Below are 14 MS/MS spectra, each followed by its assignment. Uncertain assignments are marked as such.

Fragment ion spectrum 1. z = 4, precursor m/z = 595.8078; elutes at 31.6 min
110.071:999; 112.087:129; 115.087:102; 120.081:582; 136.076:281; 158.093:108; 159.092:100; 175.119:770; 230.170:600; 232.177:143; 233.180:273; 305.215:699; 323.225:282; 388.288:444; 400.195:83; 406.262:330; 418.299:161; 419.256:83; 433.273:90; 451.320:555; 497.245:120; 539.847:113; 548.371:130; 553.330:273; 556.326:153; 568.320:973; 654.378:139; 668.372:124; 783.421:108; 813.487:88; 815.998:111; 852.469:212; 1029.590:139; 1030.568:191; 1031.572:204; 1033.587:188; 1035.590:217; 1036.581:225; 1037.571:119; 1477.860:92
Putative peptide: [+304.2071]-TFTEM[+15.9949]DSHEEK[+304.2071]VFR
Confidence: 99%
Modifications: a TMTpro tag on the N-terminus, oxidation on M5 and a TMTpro tag on K11 | Backbone bonds with an ion: 7 of 13 | Residues whose order the peaks leave open: M5-D6, S7-H8, E9-F13
Peak assignments:
175.119	y(1)
556.326	y(6)(2+)
668.372	y(8)(2+)
406.262	b(1)
553.330	b(2)
654.378	b(3)
783.421	b(4)
158.093	y(1)-NH3
110.071	imm(H)
112.087	imm(R-NH3)
120.081	imm(F)
305.215	tag ion

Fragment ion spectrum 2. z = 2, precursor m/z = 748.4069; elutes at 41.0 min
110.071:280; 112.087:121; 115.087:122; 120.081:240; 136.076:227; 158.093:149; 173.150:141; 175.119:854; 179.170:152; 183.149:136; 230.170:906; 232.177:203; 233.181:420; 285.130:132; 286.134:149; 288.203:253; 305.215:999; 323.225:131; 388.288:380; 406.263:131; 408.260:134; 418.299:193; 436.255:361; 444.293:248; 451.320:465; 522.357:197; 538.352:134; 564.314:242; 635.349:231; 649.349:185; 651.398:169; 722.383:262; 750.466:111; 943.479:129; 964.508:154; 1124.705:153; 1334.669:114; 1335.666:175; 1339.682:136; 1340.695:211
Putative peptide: [+304.2071]-TFPSAEDVVAR
Confidence: 90%
Modifications: a TMTpro tag on the N-terminus | Backbone bonds with an ion: 4 of 10 | Residues whose order the peaks leave open: P3-D7, V8-A10
Peak assignments:
175.119	y(1)
444.293	y(4)
943.479	y(9)
406.263	b(1)
158.093	y(1)-NH3
112.087	imm(R-NH3)
120.081	imm(F)
305.215	tag ion

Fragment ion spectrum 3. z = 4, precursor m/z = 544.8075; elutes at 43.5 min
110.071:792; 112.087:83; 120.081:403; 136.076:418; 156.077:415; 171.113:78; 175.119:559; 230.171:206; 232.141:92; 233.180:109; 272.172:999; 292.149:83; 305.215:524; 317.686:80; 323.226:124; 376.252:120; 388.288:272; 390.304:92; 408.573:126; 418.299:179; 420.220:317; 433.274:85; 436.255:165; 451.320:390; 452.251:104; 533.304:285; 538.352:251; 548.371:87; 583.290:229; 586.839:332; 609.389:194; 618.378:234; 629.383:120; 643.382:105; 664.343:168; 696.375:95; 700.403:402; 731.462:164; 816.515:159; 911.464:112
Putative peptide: [+304.2071]-QISRPSAAGINLMIGSTR
Confidence: 90%
Modifications: a TMTpro tag on the N-terminus | Backbone bonds with an ion: 8 of 17 | Residues whose order the peaks leave open: I2-G9, G15-T17
Peak assignments:
175.119	y(1)
420.220	y(4)
533.304	y(5)
664.343	y(6)
433.274	b(1)
586.839	b(9)(2+)
643.382	b(10)(2+)
700.403	b(11)(2+)
112.087	imm(R-NH3)
305.215	tag ion

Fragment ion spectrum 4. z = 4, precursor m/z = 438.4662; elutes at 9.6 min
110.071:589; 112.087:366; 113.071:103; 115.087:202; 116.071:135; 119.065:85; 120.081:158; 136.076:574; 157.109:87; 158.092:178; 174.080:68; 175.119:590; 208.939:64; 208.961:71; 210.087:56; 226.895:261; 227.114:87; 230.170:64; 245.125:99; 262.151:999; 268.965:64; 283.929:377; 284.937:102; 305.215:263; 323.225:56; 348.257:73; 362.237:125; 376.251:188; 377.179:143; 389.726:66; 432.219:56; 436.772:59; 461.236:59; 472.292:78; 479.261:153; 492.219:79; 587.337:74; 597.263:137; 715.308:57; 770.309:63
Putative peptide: [+304.2071]-GSRDYDRGYDSR
Confidence: 90%
Modifications: a TMTpro tag on the N-terminus | Backbone bonds with an ion: 5 of 11 | Residues whose order the peaks leave open: S2-R7, G8-Y9
Peak assignments:
175.119	y(1)
262.151	y(2)
377.179	y(3)
597.263	y(5)
362.237	b(1)
157.109	y(1)-H2O
158.092	y(1)-NH3
245.125	y(2)-NH3
492.219	int YDRG
112.087	imm(R-NH3)
136.076	imm(Y)
305.215	tag ion

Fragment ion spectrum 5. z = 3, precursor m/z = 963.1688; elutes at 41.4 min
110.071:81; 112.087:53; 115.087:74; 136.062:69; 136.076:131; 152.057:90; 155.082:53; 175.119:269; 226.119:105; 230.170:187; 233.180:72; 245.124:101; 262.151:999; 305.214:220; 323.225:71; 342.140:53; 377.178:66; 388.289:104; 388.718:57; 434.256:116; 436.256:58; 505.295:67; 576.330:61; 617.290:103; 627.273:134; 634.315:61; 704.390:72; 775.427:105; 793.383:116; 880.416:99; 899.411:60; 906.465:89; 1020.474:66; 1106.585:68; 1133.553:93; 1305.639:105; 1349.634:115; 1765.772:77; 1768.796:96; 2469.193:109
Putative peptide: [+304.2071]-MQNDSILK[+304.2071]SELGNQSPSTSSR
Confidence: 99%
Modifications: a TMTpro tag on the N-terminus and a TMTpro tag on K8 | Backbone bonds with an ion: 10 of 20 | Residues whose order the peaks leave open: Q2-D4, S9-E10, G12-S15, P16-S19
Peak assignments:
175.119	y(1)
262.151	y(2)
634.315	y(6)
1020.474	y(10)
1133.553	y(11)
1349.634	y(13)
436.256	b(1)
793.383	b(4)
880.416	b(5)
1106.585	b(7)
245.124	y(2)-NH3
617.290	y(6)-NH3
112.087	imm(R-NH3)
305.214	tag ion

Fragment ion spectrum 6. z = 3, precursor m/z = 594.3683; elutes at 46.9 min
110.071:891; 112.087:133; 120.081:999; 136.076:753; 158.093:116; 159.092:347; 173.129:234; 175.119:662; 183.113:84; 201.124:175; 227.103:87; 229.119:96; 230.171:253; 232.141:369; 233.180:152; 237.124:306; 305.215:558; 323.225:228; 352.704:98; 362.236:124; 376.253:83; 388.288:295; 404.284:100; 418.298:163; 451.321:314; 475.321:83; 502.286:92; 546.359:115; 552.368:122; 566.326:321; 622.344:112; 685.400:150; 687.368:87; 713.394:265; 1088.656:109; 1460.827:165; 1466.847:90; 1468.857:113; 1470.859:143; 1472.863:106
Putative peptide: [+304.2071]-RNEIWLLK[+304.2071]T
Confidence: 75%
Peak assignments:
552.368	y(2)
352.704	b(3)(2+)
502.286	b(5)(2+)
687.368	b(3)-NH3
112.087	imm(R-NH3)
159.092	imm(W)
305.215	tag ion

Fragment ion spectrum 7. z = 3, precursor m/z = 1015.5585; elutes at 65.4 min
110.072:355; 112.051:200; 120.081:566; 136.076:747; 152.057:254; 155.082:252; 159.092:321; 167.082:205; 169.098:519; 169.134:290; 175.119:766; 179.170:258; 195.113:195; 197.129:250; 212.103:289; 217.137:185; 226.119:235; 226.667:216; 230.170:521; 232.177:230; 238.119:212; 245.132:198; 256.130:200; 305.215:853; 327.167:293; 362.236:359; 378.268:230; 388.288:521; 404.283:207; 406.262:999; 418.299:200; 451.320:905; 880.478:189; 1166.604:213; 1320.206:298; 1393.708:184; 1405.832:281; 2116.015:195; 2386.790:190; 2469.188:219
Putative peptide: [+304.2071]-TPPLGPMPNSDIDLSNLERLEK[+304.2071]
Confidence: 60%
Peak assignments:
451.320	y(1)
1405.832	y(9)
1166.604	y(18)(2+)
1320.206	y(21)(2+)
880.478	y(21)(3+)
406.262	b(1)
1393.708	b(11)-H2O
378.268	a(1)
305.215	tag ion

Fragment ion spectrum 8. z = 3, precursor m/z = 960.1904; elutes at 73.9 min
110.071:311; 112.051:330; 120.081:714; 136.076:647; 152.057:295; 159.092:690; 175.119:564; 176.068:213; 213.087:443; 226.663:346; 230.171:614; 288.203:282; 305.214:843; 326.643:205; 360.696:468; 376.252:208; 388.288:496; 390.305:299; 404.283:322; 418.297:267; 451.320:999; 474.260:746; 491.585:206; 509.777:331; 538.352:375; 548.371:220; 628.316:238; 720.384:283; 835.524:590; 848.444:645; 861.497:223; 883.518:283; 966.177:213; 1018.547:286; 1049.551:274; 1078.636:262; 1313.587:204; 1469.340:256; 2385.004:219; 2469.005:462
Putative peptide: [+304.2071]-ASEGAQVALAASVPDWWPTVSK[+304.2071]
Confidence: 90%
Modifications: a TMTpro tag on the N-terminus and a TMTpro tag on K22 | Backbone bonds with an ion: 7 of 21 | Residues whose order the peaks leave open: S2-A5, V7-A8, L9-W17, P18-V20
Peak assignments:
451.320	y(1)
538.352	y(2)
835.524	y(5)
376.252	b(1)
720.384	b(5)
848.444	b(6)
1018.547	b(8)
159.092	imm(W)
305.214	tag ion

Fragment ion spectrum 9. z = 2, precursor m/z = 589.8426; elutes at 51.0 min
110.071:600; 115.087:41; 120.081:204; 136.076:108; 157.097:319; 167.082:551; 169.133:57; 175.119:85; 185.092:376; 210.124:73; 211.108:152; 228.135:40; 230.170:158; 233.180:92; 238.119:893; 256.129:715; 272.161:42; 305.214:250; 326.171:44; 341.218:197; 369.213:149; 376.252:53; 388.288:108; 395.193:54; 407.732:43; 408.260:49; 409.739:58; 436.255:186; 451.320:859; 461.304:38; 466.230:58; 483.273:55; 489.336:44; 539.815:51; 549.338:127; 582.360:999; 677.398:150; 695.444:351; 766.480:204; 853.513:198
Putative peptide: [+42.0106]-SVPSALMK[+304.2071]
Confidence: 99%
Modifications: acetylation on the N-terminus and a TMTpro tag on K8 | Backbone bonds with an ion: 5 of 7 | Residues whose order the peaks leave open: S1-P3
Peak assignments:
451.320	y(1)
582.360	y(2)
695.444	y(3)
766.480	y(4)
853.513	y(5)
326.171	b(3)
211.108	b(2)-H2O
395.193	b(4)-H2O
466.230	b(5)-H2O
238.119	int PSA-H2O
256.129	int PSA
272.161	int SAL
369.213	int PSAL
305.214	tag ion

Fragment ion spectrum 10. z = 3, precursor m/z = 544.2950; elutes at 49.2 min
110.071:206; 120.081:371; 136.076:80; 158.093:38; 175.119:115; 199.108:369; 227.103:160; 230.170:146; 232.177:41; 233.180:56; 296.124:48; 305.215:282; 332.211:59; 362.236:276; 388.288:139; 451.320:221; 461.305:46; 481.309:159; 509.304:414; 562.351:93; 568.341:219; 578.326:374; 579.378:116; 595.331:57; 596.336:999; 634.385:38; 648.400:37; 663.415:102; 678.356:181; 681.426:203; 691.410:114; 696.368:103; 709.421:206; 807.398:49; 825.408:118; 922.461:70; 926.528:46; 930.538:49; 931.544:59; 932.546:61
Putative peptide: [+304.2071]-ISGFGNTLSSSTR
Confidence: 90%
Modifications: a TMTpro tag on the N-terminus | Backbone bonds with an ion: 3 of 12 | Residues whose order the peaks leave open: I1-G3, G5-T12
Peak assignments:
175.119	y(1)
922.461	y(9)
562.351	b(3)
709.421	b(4)
158.093	y(1)-NH3
691.410	b(4)-H2O
681.426	a(4)
120.081	imm(F)
305.215	tag ion

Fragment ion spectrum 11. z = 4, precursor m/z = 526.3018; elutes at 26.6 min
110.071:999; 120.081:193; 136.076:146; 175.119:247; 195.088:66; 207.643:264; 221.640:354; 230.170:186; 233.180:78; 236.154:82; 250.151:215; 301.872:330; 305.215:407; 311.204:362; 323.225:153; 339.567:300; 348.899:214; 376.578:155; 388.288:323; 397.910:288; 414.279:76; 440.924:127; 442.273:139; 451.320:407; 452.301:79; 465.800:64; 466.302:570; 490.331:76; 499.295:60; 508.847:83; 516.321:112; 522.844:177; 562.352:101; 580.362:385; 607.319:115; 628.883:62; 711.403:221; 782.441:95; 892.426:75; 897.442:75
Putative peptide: [+304.2071]-HGK[+304.2071]IM[+15.9949]EAMEK[+304.2071]
Confidence: 99%
Modifications: a TMTpro tag on the N-terminus, a TMTpro tag on K3, oxidation on M5 and a TMTpro tag on K10 | Backbone bonds with an ion: 9 of 9 | Residues whose order the peaks leave open: none
Peak assignments:
451.320	y(1)
580.362	y(2)
711.403	y(3)
782.441	y(4)
442.273	b(1)
221.640	b(1)(2+)
499.295	b(2)
250.151	b(2)(2+)
466.302	b(3)(2+)
311.204	b(3)(3+)
522.844	b(4)(2+)
348.899	b(4)(3+)
397.910	b(5)(3+)
440.924	b(6)(3+)
562.352	y(2)-H2O
414.279	a(1)
490.331	int GK[+304.2071]
110.071	imm(H)
305.215	tag ion

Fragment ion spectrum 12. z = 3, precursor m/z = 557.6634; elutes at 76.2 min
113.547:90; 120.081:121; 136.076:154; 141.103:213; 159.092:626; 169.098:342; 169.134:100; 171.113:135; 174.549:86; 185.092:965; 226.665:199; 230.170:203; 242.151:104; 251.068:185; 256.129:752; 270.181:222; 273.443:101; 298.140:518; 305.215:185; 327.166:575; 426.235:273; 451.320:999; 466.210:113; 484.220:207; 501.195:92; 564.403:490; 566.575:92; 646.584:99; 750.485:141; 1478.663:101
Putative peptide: [+42.0106]-AAAAVVVPAEWIK[+304.2071]
Confidence: 99%
Modifications: acetylation on the N-terminus and a TMTpro tag on K13 | Backbone bonds with an ion: 7 of 12 | Residues whose order the peaks leave open: A1-A2, V6-E10
Peak assignments:
451.320	y(1)
564.403	y(2)
750.485	y(3)
185.092	b(2)
256.129	b(3)
327.166	b(4)
426.235	b(5)
141.103	int PA-CO
169.098	int PA
171.113	int AV
242.151	int AAV
270.181	int AVV
298.140	int PAE
484.220	int PAEW
159.092	imm(W)
305.215	tag ion

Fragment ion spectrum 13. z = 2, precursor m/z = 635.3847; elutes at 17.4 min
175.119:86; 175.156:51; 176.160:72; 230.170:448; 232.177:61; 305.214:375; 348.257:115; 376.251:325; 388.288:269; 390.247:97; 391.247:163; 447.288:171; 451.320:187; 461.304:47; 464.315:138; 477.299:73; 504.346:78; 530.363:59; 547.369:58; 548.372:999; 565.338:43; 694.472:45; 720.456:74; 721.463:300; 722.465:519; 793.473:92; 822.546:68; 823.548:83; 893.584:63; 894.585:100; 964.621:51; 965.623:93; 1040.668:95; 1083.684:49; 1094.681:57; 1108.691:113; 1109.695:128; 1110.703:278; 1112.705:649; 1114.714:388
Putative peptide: [+304.2071]-ATPGSTK[+304.2071]
Confidence: 85%
Modifications: a TMTpro tag on the N-terminus and a TMTpro tag on K7 | Backbone bonds with an ion: 3 of 6 | Residues whose order the peaks leave open: P3-T6
Peak assignments:
451.320	y(1)
793.473	y(5)
376.251	b(1)
477.299	b(2)
348.257	a(1)
305.214	tag ion

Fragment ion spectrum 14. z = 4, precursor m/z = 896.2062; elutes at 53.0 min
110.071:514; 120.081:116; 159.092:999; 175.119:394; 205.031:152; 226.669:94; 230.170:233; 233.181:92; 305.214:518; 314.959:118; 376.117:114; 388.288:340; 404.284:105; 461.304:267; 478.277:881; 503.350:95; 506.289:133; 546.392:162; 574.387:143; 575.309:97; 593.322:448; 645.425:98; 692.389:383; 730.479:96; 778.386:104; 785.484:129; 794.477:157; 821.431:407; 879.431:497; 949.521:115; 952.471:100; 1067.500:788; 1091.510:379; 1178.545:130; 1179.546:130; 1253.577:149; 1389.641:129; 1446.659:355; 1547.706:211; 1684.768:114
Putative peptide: [+304.2071]-SNSVEMDWVLK[+304.2071]HTGPNSPDTANDGFVR
Confidence: 99%
Modifications: a TMTpro tag on the N-terminus and a TMTpro tag on K11 | Backbone bonds with an ion: 17 of 26 | Residues whose order the peaks leave open: S1-N2, V9-K11, P15-N16, P18-D19, A21-D23, G24-V26
Peak assignments:
175.119	y(1)
478.277	y(4)
778.386	y(7)
879.431	y(8)
1091.510	y(10)
1178.545	y(11)
1389.641	y(13)
1446.659	y(14)
1547.706	y(15)
1684.768	y(16)
506.289	b(2)
593.322	b(3)
692.389	b(4)
821.431	b(5)
952.471	b(6)
1067.500	b(7)
1253.577	b(8)
949.521	b(11)(2+)
575.309	b(3)-H2O
376.117	int EMD
546.392	int LK[+304.2071]
110.071	imm(H)
120.081	imm(F)
159.092	imm(W)
305.214	tag ion
1179.546	y(11) iso1

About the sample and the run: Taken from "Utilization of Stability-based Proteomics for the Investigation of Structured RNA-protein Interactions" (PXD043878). The sample is from Homo sapiens. Conditions of this sample: strain: LNCaP; material: nuclear lysate. Proteolytic enzyme: trypsin. Fragmentation by HCD; spectra measured on Orbitrap Exploris 480.